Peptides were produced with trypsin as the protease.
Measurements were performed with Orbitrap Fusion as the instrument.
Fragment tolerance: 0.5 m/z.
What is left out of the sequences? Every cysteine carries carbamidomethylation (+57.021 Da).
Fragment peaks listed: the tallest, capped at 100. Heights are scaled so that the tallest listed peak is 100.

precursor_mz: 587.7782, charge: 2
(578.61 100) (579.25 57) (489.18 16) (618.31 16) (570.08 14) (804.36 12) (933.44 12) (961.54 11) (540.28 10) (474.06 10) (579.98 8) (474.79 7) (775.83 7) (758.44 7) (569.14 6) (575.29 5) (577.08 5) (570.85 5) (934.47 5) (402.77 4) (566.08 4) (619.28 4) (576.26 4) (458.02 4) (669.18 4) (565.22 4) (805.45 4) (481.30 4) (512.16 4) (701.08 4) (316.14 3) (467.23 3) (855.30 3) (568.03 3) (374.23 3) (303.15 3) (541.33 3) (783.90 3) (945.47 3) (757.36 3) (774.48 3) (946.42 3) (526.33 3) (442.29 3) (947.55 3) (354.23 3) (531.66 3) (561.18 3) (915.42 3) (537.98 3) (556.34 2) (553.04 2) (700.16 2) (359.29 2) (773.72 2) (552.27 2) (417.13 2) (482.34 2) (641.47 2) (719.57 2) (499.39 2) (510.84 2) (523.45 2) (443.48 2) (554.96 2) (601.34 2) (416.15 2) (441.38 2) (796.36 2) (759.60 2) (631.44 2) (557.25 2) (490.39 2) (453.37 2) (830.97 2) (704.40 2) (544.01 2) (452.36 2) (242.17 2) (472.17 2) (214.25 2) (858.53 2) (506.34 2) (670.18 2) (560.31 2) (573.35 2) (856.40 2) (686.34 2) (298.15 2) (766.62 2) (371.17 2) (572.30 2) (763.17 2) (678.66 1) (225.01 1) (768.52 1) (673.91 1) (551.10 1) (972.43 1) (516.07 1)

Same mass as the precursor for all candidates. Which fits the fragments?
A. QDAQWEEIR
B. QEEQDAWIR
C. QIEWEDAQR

C fits best.

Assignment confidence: confident
Fragment matches:
y2	303.15
y3	374.23
y4	489.18
y5	618.31
y6	804.36
y7	933.44
y7-18	915.42
b3-17	354.23
b4-17	540.28
b7-17	855.30
prec-18^2	578.61
b4-17 13C	541.33
y5 13C	619.28
y6 13C	805.45
b7-17 13C	856.40
y7 13C	934.47